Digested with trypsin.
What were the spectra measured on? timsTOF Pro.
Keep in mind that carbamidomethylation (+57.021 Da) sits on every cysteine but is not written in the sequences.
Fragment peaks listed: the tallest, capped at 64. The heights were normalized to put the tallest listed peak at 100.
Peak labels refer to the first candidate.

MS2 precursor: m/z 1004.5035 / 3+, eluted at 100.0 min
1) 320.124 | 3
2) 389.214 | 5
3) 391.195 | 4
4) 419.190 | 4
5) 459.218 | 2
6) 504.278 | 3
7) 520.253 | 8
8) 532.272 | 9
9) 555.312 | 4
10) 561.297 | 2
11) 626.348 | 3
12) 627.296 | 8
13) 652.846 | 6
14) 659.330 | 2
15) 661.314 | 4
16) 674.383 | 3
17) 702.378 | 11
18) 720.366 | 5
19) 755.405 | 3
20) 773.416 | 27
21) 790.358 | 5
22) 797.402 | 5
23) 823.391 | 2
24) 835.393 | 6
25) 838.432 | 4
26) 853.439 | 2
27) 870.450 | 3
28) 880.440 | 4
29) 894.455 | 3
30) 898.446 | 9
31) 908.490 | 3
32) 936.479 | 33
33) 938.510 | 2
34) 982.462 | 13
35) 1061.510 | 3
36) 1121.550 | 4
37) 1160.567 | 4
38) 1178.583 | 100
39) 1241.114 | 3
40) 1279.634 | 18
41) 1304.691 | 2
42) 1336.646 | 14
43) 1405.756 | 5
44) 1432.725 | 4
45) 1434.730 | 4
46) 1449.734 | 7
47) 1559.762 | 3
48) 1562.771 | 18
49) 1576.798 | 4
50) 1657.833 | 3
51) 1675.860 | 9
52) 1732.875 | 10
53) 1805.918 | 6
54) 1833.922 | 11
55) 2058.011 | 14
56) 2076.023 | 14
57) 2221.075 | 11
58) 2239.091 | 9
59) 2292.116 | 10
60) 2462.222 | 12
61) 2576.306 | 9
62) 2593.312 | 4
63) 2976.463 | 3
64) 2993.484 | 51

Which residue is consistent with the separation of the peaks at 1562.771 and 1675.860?
Between the peaks lies a gap of 113.089, matching leucine or isoleucine (L/I), for which the residue mass is 113.084.

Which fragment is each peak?
y3+ = 389.214 | y4+ = 520.253 | y6+ = 720.366 | y7+ = 835.393 | y8+ = 982.462 | y10+ = 1178.583 | y11+ = 1279.634 | y12+ = 1336.646 | y13+ = 1449.734 | y19+ = 2076.023 | y20+ = 2239.091 | y24+ = 2593.312 | y27++ = 1432.725 | b3+ = 320.124 | b4+ = 419.190 | b5+ = 532.272 | b7+ = 702.378 | b8+ = 773.416 | b9+ = 936.479 | b13+ = 1304.691 | b15+ = 1562.771 | b16+ = 1675.860 | b17+ = 1732.875 | b18+ = 1833.922 | b22+ = 2292.116 | y10-H2O+ = 1160.567 | y19-H2O+ = 2058.011 | y20-H2O+ = 2221.075 | y23-H2O+ = 2462.222 | y24-NH3+ = 2576.306 | b8-H2O+ = 755.405 | b16-H2O+ = 1657.833 | a4+ = 391.195 | a5+ = 504.278 | a7+ = 674.383 | a9+ = 908.490 | a18+ = 1805.918 | internal PSLAEE = 627.296

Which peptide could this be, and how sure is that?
{"FDGVLGLAYPSLAEELGTPVFDSIMNQK": "very high, 99%"}